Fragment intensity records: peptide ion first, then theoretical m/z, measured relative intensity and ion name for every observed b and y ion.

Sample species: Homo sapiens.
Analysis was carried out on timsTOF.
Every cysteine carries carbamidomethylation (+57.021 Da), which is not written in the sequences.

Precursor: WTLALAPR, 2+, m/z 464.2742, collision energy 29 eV
272.172 <34> <y_2>
343.209 <29> <y_3>
456.293 <67> <y_4>
527.330 <50> <y_5>
640.414 <100> <y_6>
741.462 <22> <y_7>

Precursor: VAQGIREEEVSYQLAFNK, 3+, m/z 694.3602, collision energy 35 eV
408.224 <100> <y_3>
479.261 <83> <y_4>
506.757 <73> <b_9^2>
592.345 <21> <y_5>
599.807 <48> <b_11^2>
599.809 <45> <y_10^2>
625.378 <41> <b_6>
720.404 <39> <y_6>
745.368 <42> <b_13^2>
883.463 <7> <b_8>
883.467 <34> <y_7>
891.955 <84> <y_15^2>
970.499 <35> <y_8>
991.503 <52> <y_17^2>
1012.506 <90> <b_9>
1111.574 <33> <b_10>
1198.610 <62> <y_10>

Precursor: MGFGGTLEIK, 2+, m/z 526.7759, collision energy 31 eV
260.197 <100> <y_2>
389.239 <64> <y_3>
502.324 <80> <y_4>
603.371 <40> <y_5>
660.393 <11> <y_6>
717.414 <95> <y_7>
864.483 <69> <y_8>
921.504 <11> <y_9>